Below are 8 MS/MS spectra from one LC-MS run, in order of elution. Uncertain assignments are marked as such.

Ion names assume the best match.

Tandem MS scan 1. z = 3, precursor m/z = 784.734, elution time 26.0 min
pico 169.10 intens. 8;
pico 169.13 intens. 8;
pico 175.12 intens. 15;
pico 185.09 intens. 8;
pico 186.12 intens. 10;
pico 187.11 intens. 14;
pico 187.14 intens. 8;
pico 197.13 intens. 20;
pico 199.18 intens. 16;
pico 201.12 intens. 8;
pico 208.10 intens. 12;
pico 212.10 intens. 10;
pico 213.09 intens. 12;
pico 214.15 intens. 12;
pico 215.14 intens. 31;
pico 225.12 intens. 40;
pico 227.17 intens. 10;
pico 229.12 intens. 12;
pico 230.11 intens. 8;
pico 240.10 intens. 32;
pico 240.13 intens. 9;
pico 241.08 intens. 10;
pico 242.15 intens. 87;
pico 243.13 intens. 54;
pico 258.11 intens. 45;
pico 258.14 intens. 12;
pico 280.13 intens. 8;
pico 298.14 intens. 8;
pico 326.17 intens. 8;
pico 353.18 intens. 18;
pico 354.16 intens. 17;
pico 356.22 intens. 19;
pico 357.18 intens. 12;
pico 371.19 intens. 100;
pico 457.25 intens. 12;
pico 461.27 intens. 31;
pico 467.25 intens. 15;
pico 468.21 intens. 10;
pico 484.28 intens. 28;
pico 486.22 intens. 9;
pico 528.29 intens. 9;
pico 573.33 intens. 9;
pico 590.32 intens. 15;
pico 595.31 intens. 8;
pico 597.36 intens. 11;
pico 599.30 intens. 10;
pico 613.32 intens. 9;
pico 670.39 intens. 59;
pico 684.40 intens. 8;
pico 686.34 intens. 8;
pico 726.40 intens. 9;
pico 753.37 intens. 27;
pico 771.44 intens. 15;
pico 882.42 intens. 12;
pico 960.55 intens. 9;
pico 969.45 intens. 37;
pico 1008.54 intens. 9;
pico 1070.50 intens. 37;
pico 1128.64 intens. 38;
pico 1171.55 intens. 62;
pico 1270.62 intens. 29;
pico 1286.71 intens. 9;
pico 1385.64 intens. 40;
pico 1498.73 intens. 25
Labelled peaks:
- 461.27: y3
- 590.32: y4
- 753.37: y5
- 882.42: y6
- 969.45: y7
- 1070.50: y8
- 1171.55: y9
- 1270.62: y10
- 1385.64: y11
- 1498.73: y12
- 242.15: b2
- 371.19: b3
- 484.28: b4
- 597.36: b5
- 726.40: b6
- 258.14: y2-H2O
- 225.12: b2-NH3
- 353.18: b3-H2O
- 354.16: b3-NH3
- 467.25: b4-NH3
- 214.15: a2
- 199.18: int(II-CO)
- 201.12: int(VT)
- 215.14: int(EI-CO)
- 227.17: int(II)
- 229.12: int(LD)
- 230.11: int(QE-CO)
- 240.10: int(QE-H2O)
- 243.13: int(EI)
- 258.11: int(QE)
- 356.22: int(EII)
- 357.18: int(QLD)
- 486.22: int(EQLD)
Best hit: IQEIIEQLDVTTSEYEK[Carbamidomethyl]EK
Match confidence: low
Competing matches: IQEIIEQLDVTTSEYEKEK[Carbamidomethyl] - very low; IQEIIEQLDVTTSEYEKE[Carbamidomethyl]K - very low
Same sequence; the site is what is uncertain.

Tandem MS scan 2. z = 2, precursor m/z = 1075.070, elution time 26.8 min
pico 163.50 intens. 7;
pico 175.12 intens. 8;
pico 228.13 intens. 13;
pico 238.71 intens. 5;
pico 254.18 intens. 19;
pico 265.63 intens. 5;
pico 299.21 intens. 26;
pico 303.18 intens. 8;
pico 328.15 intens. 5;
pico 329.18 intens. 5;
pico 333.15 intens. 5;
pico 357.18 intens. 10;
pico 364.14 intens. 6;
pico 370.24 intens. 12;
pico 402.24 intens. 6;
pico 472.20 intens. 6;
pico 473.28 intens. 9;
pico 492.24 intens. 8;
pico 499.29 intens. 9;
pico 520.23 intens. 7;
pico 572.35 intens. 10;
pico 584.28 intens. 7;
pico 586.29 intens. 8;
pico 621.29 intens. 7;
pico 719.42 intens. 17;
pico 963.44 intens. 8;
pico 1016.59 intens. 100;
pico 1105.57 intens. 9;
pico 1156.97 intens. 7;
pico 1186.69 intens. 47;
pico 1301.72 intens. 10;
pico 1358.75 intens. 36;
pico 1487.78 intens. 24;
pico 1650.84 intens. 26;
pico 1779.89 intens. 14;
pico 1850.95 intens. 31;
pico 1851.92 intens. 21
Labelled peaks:
- 175.12: y1
- 303.18: y3
- 402.24: y4
- 473.28: y5
- 572.35: y6
- 719.42: y7
- 1016.59: y10
- 1186.69: y12
- 1301.72: y13
- 1358.75: y14
- 1487.78: y15
- 1650.84: y16
- 1779.89: y17
- 299.21: b2
- 370.24: b3
- 499.29: b4
- 963.44: b8
- 228.13: int(VAG)
- 492.24: int(KAEY)
Best hit: [Carbamidomethyl]-IKAEYEGDGIPTVFVAVAGR
Match confidence: medium
Competing matches: IK[Carbamidomethyl]AEYEGDGIPTVFVAVAGR - very low
Same sequence; the site is what is uncertain.

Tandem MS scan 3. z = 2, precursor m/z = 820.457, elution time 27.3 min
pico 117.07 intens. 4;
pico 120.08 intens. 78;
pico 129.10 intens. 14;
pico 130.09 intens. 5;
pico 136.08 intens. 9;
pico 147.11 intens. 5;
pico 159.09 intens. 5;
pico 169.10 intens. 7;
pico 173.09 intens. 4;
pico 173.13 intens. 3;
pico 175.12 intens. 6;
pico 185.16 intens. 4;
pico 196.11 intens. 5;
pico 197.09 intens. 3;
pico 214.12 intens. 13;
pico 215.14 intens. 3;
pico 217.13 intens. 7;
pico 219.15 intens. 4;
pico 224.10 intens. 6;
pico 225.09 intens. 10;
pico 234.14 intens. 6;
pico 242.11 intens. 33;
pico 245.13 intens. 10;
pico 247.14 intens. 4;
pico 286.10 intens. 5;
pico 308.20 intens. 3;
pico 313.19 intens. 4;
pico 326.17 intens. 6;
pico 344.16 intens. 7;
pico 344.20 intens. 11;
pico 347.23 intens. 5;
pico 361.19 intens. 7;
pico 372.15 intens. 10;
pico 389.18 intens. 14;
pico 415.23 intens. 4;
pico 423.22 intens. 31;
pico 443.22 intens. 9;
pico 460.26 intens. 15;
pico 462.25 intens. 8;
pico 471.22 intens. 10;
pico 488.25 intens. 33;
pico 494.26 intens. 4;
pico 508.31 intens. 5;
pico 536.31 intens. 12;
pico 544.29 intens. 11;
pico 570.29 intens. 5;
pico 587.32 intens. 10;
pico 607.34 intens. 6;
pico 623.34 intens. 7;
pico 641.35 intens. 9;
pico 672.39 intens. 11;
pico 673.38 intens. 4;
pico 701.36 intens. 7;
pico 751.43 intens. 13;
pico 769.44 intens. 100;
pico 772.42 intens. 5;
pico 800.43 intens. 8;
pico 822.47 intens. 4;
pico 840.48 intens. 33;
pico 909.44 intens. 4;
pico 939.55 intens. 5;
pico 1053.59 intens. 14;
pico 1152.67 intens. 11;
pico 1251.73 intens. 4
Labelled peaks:
- 147.11: y1
- 234.14: y2
- 347.23: y3
- 462.25: y4
- 672.39: y6
- 769.44: y7
- 840.48: y8
- 939.55: y9
- 1053.59: y10
- 1152.67: y11
- 1251.73: y12
- 242.11: b2
- 389.18: b3
- 488.25: b4
- 587.32: b5
- 701.36: b6
- 800.43: b7
- 129.10: y1-H2O
- 130.09: y1-NH3
- 751.43: y7-H2O
- 822.47: y8-H2O
- 224.10: b2-H2O
- 117.07: a1
- 214.12: a2
- 361.19: a3
- 460.26: a4
- 169.10: int(AP)
- 217.13: int(PF-CO)
- 219.15: int(FV-CO)
- 245.13: int(PF)
- 247.14: int(FV)
- 308.20: int(PPL)
- 313.19: int(VVN)
- 326.17: int(PLD)
- 344.20: int(PFV)
- 423.22: int(PPLD)
- 536.31: int(PPLDL)
- 623.34: int(PPLDLS)
- 120.08: imm(F)
Best hit: [Carbamidomethyl]-SPFVVNVAPPLDLSK
Match confidence: medium

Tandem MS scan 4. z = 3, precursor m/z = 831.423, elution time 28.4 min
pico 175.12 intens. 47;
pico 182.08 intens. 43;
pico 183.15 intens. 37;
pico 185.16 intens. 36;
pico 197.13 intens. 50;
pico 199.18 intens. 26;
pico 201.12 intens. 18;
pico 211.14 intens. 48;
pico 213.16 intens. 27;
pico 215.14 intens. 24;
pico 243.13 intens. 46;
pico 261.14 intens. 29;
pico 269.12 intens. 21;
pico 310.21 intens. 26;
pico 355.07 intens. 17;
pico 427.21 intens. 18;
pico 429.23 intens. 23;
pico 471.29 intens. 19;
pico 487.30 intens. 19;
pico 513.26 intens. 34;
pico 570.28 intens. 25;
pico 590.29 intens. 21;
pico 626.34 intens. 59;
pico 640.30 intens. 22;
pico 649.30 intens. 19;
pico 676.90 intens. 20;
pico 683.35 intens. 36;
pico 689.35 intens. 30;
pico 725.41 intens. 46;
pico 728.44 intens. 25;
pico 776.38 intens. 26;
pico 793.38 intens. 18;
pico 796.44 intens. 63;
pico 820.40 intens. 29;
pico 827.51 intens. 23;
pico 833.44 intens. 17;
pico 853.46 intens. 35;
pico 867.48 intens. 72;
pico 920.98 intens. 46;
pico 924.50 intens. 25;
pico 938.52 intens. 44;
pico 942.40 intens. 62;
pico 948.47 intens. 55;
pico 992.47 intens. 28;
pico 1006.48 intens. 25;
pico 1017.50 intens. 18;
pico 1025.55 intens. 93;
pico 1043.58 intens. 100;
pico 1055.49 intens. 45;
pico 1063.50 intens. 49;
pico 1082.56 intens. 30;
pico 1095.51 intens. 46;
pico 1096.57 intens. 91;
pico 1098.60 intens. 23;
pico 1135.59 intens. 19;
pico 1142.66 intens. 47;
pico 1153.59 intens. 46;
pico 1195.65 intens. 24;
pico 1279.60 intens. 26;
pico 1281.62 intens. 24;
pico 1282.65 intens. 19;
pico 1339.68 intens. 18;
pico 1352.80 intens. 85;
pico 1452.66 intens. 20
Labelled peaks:
- 175.12: y1
- 513.26: y4
- 626.34: y5
- 725.41: y6
- 796.44: y7
- 867.48: y8
- 938.52: y9
- 1025.55: y10
- 1096.57: y11
- 1195.65: y12
- 776.38: b6
- 992.47: b8
- 1063.50: b9
- 649.30: b11²⁺
- 429.23: b3-H2O
- 1279.60: b11-H2O
- 640.30: b11-H2O²⁺
Best hit: [Carbamidomethyl]-KNFESLSEAFSVASAAAVLSHNR
Match confidence: low
Competing matches: K[Carbamidomethyl]NFESLSEAFSVASAAAVLSHNR - very low; KNFE[Carbamidomethyl]SLSEAFSVASAAAVLSHNR - very low
Same sequence; the site is what is uncertain.

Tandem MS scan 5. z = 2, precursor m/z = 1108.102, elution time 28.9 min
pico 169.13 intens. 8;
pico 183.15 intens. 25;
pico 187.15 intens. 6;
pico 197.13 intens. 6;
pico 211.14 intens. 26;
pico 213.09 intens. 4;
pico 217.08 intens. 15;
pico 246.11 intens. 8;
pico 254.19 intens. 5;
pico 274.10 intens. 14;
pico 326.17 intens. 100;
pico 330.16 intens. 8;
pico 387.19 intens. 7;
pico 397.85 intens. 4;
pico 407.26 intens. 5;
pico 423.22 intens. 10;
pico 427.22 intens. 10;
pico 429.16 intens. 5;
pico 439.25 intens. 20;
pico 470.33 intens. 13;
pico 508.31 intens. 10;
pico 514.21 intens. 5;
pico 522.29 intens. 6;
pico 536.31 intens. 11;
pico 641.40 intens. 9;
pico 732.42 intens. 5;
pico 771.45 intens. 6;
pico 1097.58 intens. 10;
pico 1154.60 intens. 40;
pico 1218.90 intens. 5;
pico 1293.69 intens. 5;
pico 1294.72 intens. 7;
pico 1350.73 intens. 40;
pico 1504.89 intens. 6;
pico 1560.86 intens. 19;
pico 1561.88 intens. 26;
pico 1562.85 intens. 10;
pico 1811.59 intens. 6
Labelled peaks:
- 470.33: y4
- 641.40: y6
- 1154.60: y10
- 1350.73: y12
- 1560.86: y14
- 217.08: b2
- 330.16: b3
- 427.22: b4
- 522.29: b5-H2O
- 326.17: int(PLD)
- 407.26: int(PLPV)
- 423.22: int(PLDP)
- 439.25: int(LPLD)
- 536.31: int(PLDPL)
- 1561.88: y14 isotope
Best hit: SELPLDPLPVPTE[Carbamidomethyl]EGNPLLK
Match confidence: very low
Competing matches: SELPLDPLPVPTEE[Carbamidomethyl]GNPLLK - very low
Same sequence; the site is what is uncertain.

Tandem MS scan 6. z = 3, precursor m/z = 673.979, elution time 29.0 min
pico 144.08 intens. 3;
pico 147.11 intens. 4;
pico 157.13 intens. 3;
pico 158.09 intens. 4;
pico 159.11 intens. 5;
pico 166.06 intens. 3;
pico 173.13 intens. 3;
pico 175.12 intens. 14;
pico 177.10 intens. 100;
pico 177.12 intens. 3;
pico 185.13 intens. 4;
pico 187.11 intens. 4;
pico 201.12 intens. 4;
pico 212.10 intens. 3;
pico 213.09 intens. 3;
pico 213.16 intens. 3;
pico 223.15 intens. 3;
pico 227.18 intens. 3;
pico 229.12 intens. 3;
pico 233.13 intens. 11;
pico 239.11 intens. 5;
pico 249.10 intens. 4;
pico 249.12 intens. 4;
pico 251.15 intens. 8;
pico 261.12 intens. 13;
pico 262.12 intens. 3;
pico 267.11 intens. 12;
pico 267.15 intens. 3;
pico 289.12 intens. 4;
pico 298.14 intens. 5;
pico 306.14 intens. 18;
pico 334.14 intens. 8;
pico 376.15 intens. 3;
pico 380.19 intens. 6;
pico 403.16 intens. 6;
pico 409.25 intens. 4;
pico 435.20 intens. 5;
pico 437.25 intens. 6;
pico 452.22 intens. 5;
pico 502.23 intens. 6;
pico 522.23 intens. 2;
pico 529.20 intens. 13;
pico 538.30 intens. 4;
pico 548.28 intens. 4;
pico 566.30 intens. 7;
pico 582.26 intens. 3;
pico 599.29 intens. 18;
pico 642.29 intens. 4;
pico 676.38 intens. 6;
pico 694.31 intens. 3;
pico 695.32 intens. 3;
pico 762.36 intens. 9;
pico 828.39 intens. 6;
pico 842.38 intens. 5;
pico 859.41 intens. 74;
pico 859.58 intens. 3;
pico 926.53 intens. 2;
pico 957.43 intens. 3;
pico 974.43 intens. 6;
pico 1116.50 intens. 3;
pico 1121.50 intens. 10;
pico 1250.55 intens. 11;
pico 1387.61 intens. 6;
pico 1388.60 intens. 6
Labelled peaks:
- 175.12: y1
- 452.22: y3
- 599.29: y4
- 762.36: y5
- 859.41: y6
- 974.43: y7
- 1121.50: y8
- 1250.55: y9
- 1387.61: y10
- 694.31: y10²⁺
- 334.14: b2
- 158.09: y1-NH3
- 435.20: y3-NH3
- 582.26: y4-NH3
- 842.38: y6-NH3
- 403.16: b3-H2O
- 502.23: b4-H2O
- 177.10: a1
- 306.14: a2
- 159.11: int(SV-CO)
- 187.11: int(SV)
- 213.09: int(DP)
- 213.16: int(VI)
- 223.15: int(IH-CO)
- 233.13: int(PY-CO)
- 239.11: int(HE-CO)
- 249.10: int(HE-H2O)
- 251.15: int(IH)
- 261.12: int(PY)
- 267.11: int(HE)
- 376.15: int(DPY)
- 380.19: int(IHE)
- 437.25: int(SVIH)
- 522.23: int(PYFN)
- 529.20: int(HEFD)
- 1388.60: y10 isotope
Best hit: [Carbamidomethyl]-FESVIHEFDPYFNYR
Match confidence: medium
Competing matches: FE[Carbamidomethyl]SVIHEFDPYFNYR - very low
Same sequence; the site is what is uncertain.

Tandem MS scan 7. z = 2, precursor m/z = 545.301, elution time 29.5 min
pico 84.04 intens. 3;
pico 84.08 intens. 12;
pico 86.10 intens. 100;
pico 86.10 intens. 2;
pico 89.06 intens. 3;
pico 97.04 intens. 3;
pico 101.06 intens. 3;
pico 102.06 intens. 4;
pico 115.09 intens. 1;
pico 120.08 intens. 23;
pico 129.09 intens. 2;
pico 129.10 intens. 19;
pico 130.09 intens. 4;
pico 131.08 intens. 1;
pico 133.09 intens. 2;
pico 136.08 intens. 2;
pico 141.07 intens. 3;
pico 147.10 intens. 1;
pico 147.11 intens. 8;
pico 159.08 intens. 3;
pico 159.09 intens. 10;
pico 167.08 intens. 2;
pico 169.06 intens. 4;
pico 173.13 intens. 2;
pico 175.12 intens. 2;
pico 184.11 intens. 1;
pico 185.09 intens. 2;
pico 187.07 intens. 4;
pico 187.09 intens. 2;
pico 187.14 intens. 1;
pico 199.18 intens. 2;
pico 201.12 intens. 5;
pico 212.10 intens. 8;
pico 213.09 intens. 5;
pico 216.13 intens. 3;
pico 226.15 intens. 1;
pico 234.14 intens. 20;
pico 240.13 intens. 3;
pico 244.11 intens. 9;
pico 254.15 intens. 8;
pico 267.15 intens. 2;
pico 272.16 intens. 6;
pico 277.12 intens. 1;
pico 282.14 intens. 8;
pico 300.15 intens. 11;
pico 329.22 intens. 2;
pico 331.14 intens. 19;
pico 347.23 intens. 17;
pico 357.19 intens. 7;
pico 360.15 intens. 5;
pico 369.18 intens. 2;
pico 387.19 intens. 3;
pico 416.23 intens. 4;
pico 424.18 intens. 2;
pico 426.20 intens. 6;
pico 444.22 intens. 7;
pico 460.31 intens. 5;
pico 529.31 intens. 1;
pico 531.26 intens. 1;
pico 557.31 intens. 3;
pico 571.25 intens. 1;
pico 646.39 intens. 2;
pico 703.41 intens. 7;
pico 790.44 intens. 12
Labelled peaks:
- 147.11: y1
- 234.14: y2
- 347.23: y3
- 460.31: y4
- 646.39: y5
- 703.41: y6
- 790.44: y7
- 187.07: b2
- 300.15: b3
- 387.19: b4
- 129.10: y1-H2O
- 130.09: y1-NH3
- 216.13: y2-H2O
- 329.22: y3-H2O
- 169.06: b2-H2O
- 282.14: b3-H2O
- 369.18: b4-H2O
- 426.20: b5-H2O
- 159.08: a2
- 272.16: a3
- 173.13: int(LS-CO)
- 201.12: int(LS)
- 244.11: int(GW)
- 331.14: int(SGW)
- 357.19: int(GWI)
- 444.22: int(LSGW)
- 84.08: imm(K-NH3)
- 86.10: imm(L/I)
- 159.09: imm(W)
Best hit: [Formyl]-GTLSGWILSK
Match confidence: fairly high
Formula: C50H80N12O15
Share of listed intensity explained: 74%
Cleavages seen: 8 of 9
Order not fixed by the main ion series: G1-T2

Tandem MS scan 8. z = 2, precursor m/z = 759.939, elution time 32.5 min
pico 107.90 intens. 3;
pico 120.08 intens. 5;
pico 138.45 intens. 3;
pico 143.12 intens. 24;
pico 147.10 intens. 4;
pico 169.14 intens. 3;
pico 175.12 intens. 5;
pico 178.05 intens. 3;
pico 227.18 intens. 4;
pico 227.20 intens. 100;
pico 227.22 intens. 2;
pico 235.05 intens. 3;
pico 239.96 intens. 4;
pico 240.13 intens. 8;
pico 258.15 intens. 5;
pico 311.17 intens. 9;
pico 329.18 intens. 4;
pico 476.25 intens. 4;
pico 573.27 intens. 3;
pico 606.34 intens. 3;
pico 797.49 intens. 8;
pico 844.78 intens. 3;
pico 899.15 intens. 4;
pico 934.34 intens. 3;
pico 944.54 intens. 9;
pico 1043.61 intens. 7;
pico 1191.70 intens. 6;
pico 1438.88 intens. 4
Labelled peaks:
- 175.12: y1
- 797.49: y7
- 944.54: y8
- 1043.61: y9
- 258.15: b2
- 329.18: b3
- 476.25: b4
- 240.13: b2-H2O
- 311.17: b3-H2O
- 143.12: a1
- 120.08: imm(F)
Best hit: [Carbamidomethyl]-LSAFVFPGELLLR
Match confidence: medium

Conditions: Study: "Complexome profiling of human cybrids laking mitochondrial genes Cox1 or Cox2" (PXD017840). The analysed material came from Homo sapiens. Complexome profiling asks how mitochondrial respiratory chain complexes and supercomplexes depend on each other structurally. Protease used: trypsin. Fragmentation: HCD; instrument: Q Exactive.